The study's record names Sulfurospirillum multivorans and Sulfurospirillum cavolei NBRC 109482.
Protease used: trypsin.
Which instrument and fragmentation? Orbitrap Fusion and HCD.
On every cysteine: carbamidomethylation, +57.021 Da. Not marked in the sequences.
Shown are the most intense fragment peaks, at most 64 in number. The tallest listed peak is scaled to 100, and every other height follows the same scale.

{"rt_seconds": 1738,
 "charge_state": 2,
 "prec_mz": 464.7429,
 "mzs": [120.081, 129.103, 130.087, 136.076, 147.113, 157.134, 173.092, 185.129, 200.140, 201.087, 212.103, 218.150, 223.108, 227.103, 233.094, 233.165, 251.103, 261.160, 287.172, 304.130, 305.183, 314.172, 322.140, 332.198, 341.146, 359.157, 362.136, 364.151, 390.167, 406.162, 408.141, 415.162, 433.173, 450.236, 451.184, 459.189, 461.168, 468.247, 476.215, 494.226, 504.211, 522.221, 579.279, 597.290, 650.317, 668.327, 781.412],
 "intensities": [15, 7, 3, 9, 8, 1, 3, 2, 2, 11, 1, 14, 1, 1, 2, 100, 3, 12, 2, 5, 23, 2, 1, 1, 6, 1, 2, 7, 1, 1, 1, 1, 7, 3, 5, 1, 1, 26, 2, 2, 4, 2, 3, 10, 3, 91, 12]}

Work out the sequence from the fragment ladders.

The precursor appears at m/z 464.7429 with charge 2+; its neutral mass is 927.471 Da.

y-ion series, C-terminus onward, starting at 19.018 (water plus a proton):
y1 147.113: +128.095 = K
y2 218.150: +71.037 = A
y3 305.183: +87.033 = S
y4 468.247: +163.064 = Y
y5 597.290: +129.043 = E
y6 668.327: +71.037 = A
y7 781.412: +113.085 = L/I
The last y ion falls 147.07 short of MH+, which corresponds to F

Beginning at a proton (1.007), read the b ions from the N-terminus:
b2 261.160: +260.153 = a gap consistent with F + L/I
b3 332.198: +71.038 = A

FIAEYSAK, calculated mass 927.470 Da, is the peptide that was matched. Caveat: nothing in these steps tells L from I.

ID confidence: 0.99
Peaks accounted for: 120.081 = immonium F, 129.103 = y1-H2O, 130.087 = y1-NH3, 136.076 = immonium Y, 147.113 = y1, 157.134 = IA-CO internal, 173.092 = AE-CO internal, 185.129 = IA internal, 200.140 = y2-H2O, 201.087 = AE internal, 218.150 = y2, 223.108 = YS-CO internal, 233.094 = YS-H2O internal, 233.165 = a2, 251.103 = YS internal, 261.160 = b2, 287.172 = y3-H2O, 304.130 = YSA-H2O internal, 305.183 = y3, 314.172 = IAE internal, 322.140 = YSA internal, 332.198 = b3, 364.151 = AEY internal, 450.236 = y4-H2O, 451.184 = AEYS internal, 468.247 = y4, 579.279 = y5-H2O, 597.290 = y5, 650.317 = y6-H2O, 668.327 = y6, 781.412 = y7